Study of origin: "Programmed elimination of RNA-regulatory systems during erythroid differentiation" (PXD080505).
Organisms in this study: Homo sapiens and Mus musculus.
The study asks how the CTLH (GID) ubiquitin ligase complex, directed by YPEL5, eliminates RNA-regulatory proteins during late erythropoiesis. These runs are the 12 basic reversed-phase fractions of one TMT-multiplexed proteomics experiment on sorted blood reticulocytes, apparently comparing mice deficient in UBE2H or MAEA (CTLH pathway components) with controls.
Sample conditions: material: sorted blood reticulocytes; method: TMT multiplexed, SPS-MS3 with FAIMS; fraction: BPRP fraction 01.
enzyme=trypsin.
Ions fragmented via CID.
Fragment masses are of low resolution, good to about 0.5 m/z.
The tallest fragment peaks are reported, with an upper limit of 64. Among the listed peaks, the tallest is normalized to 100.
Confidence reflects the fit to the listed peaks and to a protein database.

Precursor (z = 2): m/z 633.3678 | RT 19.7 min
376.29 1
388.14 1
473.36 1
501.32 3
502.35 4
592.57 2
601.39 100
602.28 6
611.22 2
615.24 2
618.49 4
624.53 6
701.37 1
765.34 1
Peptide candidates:
- (tmt)-SAIM(ox)GNAK(tmt) | 99%
Molecular formula: C48[13C]8H98N12[15N]2O16S
Precursor error: -0.4 ppm
Share of listed intensity explained: 89%
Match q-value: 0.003
Stretches of unproven order: S1-I3, G5-A7
Fragment matches:
376.29  y1
618.49  y4
501.32  b3
601.39  y4-NH3
624.53  prec-H2O 2+
602.28  y4-NH3 13C